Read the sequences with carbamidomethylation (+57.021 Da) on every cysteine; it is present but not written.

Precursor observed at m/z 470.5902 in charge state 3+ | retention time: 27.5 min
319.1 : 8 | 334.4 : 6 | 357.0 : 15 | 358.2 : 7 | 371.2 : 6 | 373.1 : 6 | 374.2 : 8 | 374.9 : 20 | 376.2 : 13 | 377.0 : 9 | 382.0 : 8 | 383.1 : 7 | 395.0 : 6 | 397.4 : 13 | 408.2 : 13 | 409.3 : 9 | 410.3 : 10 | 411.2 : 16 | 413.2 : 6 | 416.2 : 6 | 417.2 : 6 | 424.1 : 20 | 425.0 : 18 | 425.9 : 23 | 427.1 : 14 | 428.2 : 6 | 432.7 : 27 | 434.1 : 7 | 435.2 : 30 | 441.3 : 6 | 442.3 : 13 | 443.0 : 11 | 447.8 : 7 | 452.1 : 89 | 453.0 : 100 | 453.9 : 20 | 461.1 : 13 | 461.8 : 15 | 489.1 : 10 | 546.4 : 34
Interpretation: M[Oxidation]KYAGILAGGIGSR
P(correct): 90%
Precursor mass error: -0.6 ppm; Explained intensity: 11%; Backbone bonds with an ion: 3 of 13; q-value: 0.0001; Taxon: Staphylococcus aureus; Precursor neutral mass: 1408.749 Da; Order not shown by the fragments: M1-L7, G9-I11, G12-R14
Identified fragments: 319.1 y3 | 397.4 b7²⁺ | 411.2 a3 | 546.4 y6

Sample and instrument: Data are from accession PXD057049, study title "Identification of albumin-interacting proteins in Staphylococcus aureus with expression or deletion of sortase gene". The sample comes from Staphylococcus aureus. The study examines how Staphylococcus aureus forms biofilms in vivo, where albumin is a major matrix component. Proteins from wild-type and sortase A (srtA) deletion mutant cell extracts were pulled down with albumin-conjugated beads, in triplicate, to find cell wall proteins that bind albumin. Sample conditions: genotype: wild type; treatment: albumin bait; extract: albumin pull-down. Digested with trypsin. The instrument was LTQ Orbitrap Elite, and the fragmentation method was CID. Fragments were measured at unit resolution, so match them within 0.5 m/z.